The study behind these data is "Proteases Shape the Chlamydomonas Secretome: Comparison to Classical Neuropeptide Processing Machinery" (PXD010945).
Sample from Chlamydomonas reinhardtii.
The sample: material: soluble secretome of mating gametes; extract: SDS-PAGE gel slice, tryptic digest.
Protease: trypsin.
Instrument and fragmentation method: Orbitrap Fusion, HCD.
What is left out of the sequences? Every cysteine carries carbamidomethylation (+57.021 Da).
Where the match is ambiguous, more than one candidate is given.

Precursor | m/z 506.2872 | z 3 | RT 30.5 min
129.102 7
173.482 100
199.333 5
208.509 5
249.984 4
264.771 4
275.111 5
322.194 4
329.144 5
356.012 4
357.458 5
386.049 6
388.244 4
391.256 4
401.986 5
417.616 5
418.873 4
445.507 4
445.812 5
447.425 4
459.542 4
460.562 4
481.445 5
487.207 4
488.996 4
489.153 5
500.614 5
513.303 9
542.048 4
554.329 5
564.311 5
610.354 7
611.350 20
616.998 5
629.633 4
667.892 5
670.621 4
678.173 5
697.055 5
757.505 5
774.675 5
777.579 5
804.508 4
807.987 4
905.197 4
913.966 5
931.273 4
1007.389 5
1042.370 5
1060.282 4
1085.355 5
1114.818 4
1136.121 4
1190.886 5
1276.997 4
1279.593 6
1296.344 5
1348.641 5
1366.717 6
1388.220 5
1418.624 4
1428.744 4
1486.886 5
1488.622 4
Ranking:
  (pyro)-QAINSGKPKPPPATK (90%)
Modified residues: cyclisation to pyroglutamate on the N-terminus
Elemental formula: C68H113N19O20
Calculated monoisotopic mass: 1515.8409 Da
Precursor mass error: -0.8 ppm
Bonds covered: 5 of 14
Protein: Uncharacterized protein (CHLRE_01g028850v5, A8HQC6)
Residues: 103-117
Order taken from the database: Q1-A2, S5-K9, P11-K15
Labelled peaks:
- y12++, 611.35
- y5, 513.30
- y6, 610.35
- y1-H2O, 129.10
- y11++, 554.33
- p-NH3+++, 500.61
- y13++, 667.89